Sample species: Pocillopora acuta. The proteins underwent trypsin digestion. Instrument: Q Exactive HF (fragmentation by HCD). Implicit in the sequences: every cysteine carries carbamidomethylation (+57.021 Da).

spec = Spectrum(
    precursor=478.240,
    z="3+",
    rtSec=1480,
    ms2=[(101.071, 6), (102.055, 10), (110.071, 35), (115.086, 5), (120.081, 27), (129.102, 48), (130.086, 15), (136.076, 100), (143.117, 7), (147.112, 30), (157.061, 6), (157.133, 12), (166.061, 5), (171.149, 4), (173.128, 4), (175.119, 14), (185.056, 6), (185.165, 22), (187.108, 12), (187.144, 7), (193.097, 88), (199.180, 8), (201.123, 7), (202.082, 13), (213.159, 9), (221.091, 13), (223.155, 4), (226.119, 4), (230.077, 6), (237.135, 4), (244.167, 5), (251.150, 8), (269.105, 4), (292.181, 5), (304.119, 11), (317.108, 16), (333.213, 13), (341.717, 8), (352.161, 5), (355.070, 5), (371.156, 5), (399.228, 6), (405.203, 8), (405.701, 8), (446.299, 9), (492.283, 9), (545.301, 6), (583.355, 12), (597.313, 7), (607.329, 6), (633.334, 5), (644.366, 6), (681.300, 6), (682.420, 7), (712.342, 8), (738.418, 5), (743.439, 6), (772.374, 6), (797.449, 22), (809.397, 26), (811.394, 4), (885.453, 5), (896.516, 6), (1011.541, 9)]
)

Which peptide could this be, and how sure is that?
{"GYSNDVDVHISVK": "firm, 99%"}

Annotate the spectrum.
110.071 is imm. H | 129.102 is y1-H2O | 130.086 is y1-NH3 | 136.076 is imm. Y | 147.112 is y1 | 173.128 is internal IS-CO | 187.108 is internal SV | 193.097 is a2 | 201.123 is internal IS | 202.082 is internal SN | 221.091 is b2 | 223.155 is internal HI-CO | 230.077 is internal ND | 237.135 is internal VH | 251.150 is internal HI | 292.181 is y5++ | 317.108 is internal SND | 333.213 is y3 | 341.717 is y6++ | 352.161 is internal DVH | 399.228 is y7++ | 446.299 is y4 | 583.355 is y5 | 682.420 is y6 | 797.449 is y7 | 896.516 is y8 | 1011.541 is y9

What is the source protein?
Uncharacterized protein (PMEA_00028557, A0AAU9VZM7, Pocillopora meandrina), residues 1988 to 2000.